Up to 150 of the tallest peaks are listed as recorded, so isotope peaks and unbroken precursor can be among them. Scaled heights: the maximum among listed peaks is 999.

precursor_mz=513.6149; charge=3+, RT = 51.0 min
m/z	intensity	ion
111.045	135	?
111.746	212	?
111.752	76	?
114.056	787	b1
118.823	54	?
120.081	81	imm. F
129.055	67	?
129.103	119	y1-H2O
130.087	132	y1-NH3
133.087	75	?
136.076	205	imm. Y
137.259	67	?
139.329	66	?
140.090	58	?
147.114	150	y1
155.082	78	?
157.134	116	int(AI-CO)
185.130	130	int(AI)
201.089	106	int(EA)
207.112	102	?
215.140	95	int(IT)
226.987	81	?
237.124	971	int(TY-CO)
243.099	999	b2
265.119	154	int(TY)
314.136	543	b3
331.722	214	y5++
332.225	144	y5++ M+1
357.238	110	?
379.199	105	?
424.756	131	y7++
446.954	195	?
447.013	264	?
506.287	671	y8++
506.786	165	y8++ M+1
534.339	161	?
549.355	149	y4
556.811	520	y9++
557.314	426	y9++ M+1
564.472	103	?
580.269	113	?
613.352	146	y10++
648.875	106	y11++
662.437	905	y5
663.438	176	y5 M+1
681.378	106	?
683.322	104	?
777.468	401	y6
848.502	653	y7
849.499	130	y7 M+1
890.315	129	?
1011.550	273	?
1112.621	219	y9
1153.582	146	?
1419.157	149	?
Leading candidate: (ac)-AEAITYADLRFVK
Match confidence: secure
Matched intensity: 76%
Source protein: B-cell differentiation antigen CD72 (CD72, P21854)
Residues: 2-14
Taxon: Homo sapiens
Neutral mass: 1537.823 Da
Residues the ladder does not order: R10-V12

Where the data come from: Organism(s): Homo sapiens. Digested with trypsin. Dissociation method: HCD.